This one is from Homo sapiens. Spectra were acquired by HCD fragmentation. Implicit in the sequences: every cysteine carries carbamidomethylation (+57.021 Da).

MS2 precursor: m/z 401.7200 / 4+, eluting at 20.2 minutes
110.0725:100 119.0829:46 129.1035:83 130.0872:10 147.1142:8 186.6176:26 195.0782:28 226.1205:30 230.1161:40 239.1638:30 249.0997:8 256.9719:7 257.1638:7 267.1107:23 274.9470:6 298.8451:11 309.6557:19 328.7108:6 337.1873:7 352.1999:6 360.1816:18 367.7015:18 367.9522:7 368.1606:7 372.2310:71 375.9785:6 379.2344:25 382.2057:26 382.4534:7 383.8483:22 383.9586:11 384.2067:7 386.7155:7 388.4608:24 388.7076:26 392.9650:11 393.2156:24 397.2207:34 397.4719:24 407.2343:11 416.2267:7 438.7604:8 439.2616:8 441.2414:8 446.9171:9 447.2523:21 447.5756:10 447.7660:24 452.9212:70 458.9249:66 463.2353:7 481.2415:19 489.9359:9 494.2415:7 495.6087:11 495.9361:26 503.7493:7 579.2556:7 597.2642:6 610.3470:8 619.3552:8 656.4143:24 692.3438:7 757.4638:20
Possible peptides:
1. TQHETIHTGVKPQK - 0.90
Modifications: none | Elemental formula: C69H114N22O22 | Calculated monoisotopic mass: 1602.8478 Da | Share of listed intensity explained: 57% | Bonds covered: 8 of 13 | Species: Homo sapiens | Order not shown by the fragments: T1-Q2, E4-T5, G9-K11, P12-Q13
Peak labels: imm(H) at 110.0725, y1-H2O at 129.1035, y1-NH3 at 130.0872, y1 at 147.1142, y3²⁺ at 186.6176, internal PQ at 226.1205, b2 at 230.1161, internal HE-H2O at 249.0997, y2-H2O at 257.1638, internal HE at 267.1107, y8³⁺ at 298.8451, y6²⁺ at 328.7108, internal TIH at 352.1999, internal HET at 368.1606, y3 at 372.2310, y7²⁺ at 379.2344, prec-H2O⁴⁺ at 397.2207, prec-H2O⁴⁺+i at 397.4719, y8-H2O²⁺ at 438.7604, y8-H2O²⁺+i at 439.2616, y8²⁺ at 447.7660, y12³⁺ at 458.9249, internal HETI at 481.2415, b9-H2O²⁺ at 494.2415, b5-H2O at 579.2556, b5 at 597.2642, y11-H2O²⁺ at 610.3470, y11²⁺ at 619.3552, y6 at 656.4143, b6-H2O at 692.3438, y7 at 757.4638